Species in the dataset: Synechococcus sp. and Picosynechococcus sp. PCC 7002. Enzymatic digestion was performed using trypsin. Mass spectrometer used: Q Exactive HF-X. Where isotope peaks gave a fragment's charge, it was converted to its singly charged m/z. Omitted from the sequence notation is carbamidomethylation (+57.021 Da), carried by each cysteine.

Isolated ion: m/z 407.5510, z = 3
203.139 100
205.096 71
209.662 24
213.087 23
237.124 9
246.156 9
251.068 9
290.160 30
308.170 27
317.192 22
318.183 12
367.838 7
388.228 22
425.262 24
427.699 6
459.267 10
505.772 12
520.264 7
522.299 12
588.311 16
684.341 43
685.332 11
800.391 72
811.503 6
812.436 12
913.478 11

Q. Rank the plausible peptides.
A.
1. LGIHPDEAAAAR (95%)

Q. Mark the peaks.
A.
y2	246.156
b6-H2O++	308.170
y3	317.192
y4	388.228
y5	459.267
y6	588.311
y7-H2O	685.332
y8	800.391

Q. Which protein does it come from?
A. Polyribonucleotide nucleotidyltransferase (pnp, B1XJU0, Picosynechococcus sp.), residues 699 to 710.

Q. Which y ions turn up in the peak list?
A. y2, y3, y4, y5, y6 and y8.

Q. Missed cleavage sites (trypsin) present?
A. There are none.

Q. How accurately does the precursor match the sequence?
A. Since the calculated m/z is 407.5509, the error works out to +0.2 ppm.